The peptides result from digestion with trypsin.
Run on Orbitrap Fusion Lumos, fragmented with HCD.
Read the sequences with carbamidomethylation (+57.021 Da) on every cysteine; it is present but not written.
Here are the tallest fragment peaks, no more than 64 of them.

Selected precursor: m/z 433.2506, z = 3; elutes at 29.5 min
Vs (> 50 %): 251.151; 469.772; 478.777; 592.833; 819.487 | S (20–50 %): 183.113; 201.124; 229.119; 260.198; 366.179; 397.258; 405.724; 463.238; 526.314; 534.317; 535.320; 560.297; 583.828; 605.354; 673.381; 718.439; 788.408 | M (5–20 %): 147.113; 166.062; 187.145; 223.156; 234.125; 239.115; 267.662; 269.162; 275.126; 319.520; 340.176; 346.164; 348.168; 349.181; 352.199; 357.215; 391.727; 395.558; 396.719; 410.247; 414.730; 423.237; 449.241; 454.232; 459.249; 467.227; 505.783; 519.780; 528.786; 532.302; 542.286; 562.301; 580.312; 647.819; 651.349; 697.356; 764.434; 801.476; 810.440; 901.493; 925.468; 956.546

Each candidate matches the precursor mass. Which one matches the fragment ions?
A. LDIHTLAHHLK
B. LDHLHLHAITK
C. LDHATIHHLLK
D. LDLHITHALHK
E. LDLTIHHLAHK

Choice A, LDIHTLAHHLK. The counts of b and y ions that match are 18 for A, 7 for B, 12 for C, 11 for D and 7 for E.

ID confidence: 99%
Explained peaks: 147.113: y1; 201.124: a2; 223.156: internal IH-CO; 229.119: b2; 239.115: internal HT; 251.151: internal IH; 260.198: y2; 267.662: y4++; 275.126: internal HH; 319.520: y8+++; 346.164: internal AHH; 352.199: internal IHT; 357.215: y9+++; 366.179: internal DIH; 395.558: y10+++; 397.258: y3; 410.247: y7++; 423.237: internal HTLA; 459.249: internal LAHH; 467.227: internal DIHT; 469.772: y8-H2O++; 478.777: y8++; 519.780: b9++; 526.314: y9-H2O++; 534.317: y4; 535.320: y9++; 562.301: b5-H2O; 580.312: b5; 583.828: y10-H2O++; 592.833: y10++; 605.354: y5; 718.439: y6; 764.434: b7; 801.476: y7-H2O; 819.487: y7; 901.493: b8; 956.546: y8